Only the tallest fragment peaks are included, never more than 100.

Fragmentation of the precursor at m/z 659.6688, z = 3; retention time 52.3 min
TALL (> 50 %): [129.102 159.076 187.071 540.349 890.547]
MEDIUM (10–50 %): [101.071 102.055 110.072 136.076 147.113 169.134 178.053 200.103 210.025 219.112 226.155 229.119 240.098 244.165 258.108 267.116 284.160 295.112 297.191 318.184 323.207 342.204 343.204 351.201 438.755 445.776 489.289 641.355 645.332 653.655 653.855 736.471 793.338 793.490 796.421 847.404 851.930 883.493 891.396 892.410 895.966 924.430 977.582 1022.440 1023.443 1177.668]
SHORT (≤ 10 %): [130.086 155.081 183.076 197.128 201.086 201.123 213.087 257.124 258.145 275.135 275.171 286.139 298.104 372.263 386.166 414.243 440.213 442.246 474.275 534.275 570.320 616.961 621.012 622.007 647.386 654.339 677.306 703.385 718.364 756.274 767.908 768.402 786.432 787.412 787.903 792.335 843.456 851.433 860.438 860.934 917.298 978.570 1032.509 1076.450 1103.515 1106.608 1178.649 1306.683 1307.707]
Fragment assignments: y1 = 147.113, y2 = 244.165, y3 = 372.263, y5 = 540.349, y7 = 736.471, y8 = 793.490, y9 = 890.547, y9 2+ = 445.776, y10 = 977.582, y10 2+ = 489.289, y11 = 1106.608, y12 = 1177.668, y13 = 1306.683, y13 2+ = 653.855, y14 2+ = 703.385, y15 2+ = 767.908, y16 2+ = 796.421, y17 2+ = 860.438, y18 2+ = 895.966, b2 = 187.071, b3 = 258.108, b4 = 386.166, y1-H2O = 129.102, y1-NH3 = 130.086, y2-H2O = 226.155, y13-NH3 2+ = 645.332, y16-H2O 2+ = 787.412, y16-NH3 2+ = 787.903, y17-H2O 2+ = 851.433, y17-NH3 2+ = 851.930, b3-H2O = 240.098, a2 = 159.076, parent-H2O 3+ = 653.655, PG internal = 155.081, PV-CO internal = 169.134, EA-H2O internal = 183.076, PV internal = 197.128, AQ internal = 200.103, EA internal = 201.086, EV-CO internal = 201.123, EV internal = 229.119, AQG internal = 257.124, GEV internal = 286.139, PAK internal = 297.191, PGPV internal = 351.201, immonium Q = 101.071, immonium E = 102.055, y17 2+ M+1 = 860.934
Likeliest peptide: DAAQGEVEAESPGPVPAKPK (very strong)
Modified residues: none; Monoisotopic mass: 1975.9851 Da; Bonds covered: 16 of 19; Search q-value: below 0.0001; Neutral mass: 1975.985 Da

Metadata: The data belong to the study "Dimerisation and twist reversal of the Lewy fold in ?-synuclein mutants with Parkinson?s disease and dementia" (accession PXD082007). Taxonomy: Homo sapiens. Recorded for this sample: material: brain; extract: sarkosyl-insoluble fraction; clinical group: Parkinson's disease; method: label-free LC-MS/MS, Q Exactive Plus. The protease here was trypsin. Fragmentation = HCD.